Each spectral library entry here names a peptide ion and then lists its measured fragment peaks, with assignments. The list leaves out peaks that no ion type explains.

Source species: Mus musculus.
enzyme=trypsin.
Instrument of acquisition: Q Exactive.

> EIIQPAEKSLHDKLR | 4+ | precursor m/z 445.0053
175.119	6	y1
215.139	8	a2
225.123	5	b2-H2O
240.134	5	int(EK-H2O)
242.150	9	int(IQ)
258.144	5	int(EK)
298.139	5	int(PAE)
334.695	18	y5++
416.298	24	y3
426.238	6	y7-NH3++
431.914	27	y11+++
434.755	9	y7++
498.802	25	y8++
531.325	45	y4
554.317	22	y9-H2O++
563.321	24	y9++
598.841	79	y10++
638.365	19	y11-H2O++
647.368	100	y11++
668.384	42	y5
702.888	11	y12-NH3++
781.472	29	y6
850.482	6	y7-H2O
868.500	91	y7
996.597	30	y8
1125.634	22	y9
Certainty: confident

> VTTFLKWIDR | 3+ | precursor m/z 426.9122
120.081	7	imm F
159.092	1	imm W
173.129	5	a2
175.107	1	int(TT-CO)
175.119	8	y1
185.092	2	int(TT-H2O)
201.123	2	b2
203.103	2	int(TT)
221.129	12	int(TF-CO)
242.186	3	int(LK)
249.123	6	int(TF)
273.120	1	y2-NH3
286.154	2	y4-H2O++
290.146	4	y2
332.160	9	int(TTF-H2O)
350.171	3	int(TTF)
350.694	1	y5-NH3++
359.206	7	y5++
403.230	15	y3
415.199	1	int(WID)
415.748	4	y6++
489.282	7	y7++
539.806	12	y8++
572.285	4	y4-NH3
589.309	98	y4
700.374	6	y5-NH3
717.403	100	y5
813.458	3	y6-NH3
830.488	79	y6
977.554	47	y7
Certainty: confident

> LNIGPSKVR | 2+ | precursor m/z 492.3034
70.066	2	imm P
84.081	2	imm K-NH3
86.097	9	imm L/I
175.119	5	y1
200.139	5	a2
211.108	4	b2-NH3
228.134	20	b2
274.188	1	y2
293.687	6	y5++
322.198	11	y6++
378.739	5	y7++
402.282	2	y3
427.249	3	y8-NH3++
435.760	6	y8++
489.311	5	y4
586.367	40	y5
626.356	7	y6-NH3
643.388	100	y6
756.470	23	y7
Certainty: confident